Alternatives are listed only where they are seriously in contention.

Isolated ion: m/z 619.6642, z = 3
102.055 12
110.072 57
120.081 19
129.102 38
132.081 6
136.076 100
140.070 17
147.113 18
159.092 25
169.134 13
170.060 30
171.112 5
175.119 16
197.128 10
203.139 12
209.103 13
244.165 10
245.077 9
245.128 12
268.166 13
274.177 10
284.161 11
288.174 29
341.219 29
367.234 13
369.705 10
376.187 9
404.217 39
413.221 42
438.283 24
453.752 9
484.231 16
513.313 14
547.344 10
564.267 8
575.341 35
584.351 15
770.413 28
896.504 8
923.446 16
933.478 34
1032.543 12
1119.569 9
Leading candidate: RPAIHYSVYGEAPQIR
Probability: 99%
Other candidates: -
PTMs: none
Elemental formula: C84H129N25O23
Calculated monoisotopic mass: 1855.9693 Da
Error: +0.8 ppm
Matched intensity: 57%
From protein: SMB domain-containing protein (F6VTD3)
Neutral mass: 1855.971 Da
Order not shown by the fragments: R1-I4, G10-E11, P13-I15
Assignments:
Imm-E: 102.06
Imm-H: 110.07
Imm-Y: 136.08
y1: 175.12
b5^2: 288.17
b6^2: 369.71
b7-18^2: 404.22
b7^2: 413.22
b4: 438.28
b8-18^2: 453.75
y4: 513.31
a5: 547.34
b5: 575.34
y5: 584.35
y7: 770.41
y8: 933.48
y9: 1032.54
y10: 1119.57

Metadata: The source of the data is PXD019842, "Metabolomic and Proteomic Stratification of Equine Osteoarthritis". organism=Equus caballus. Synovial fluid treated with hyaluronidase and filtered; native or ProteoMiner-depleted; trypsin (plus Lys-C for depleted) digestion; nanoLC Q Exactive, 60, 90 or 120 min gradients. Sample details: material: synovial fluid; extract: ProteoMiner depleted. The digestion used trypsin. Instrument = Q Exactive.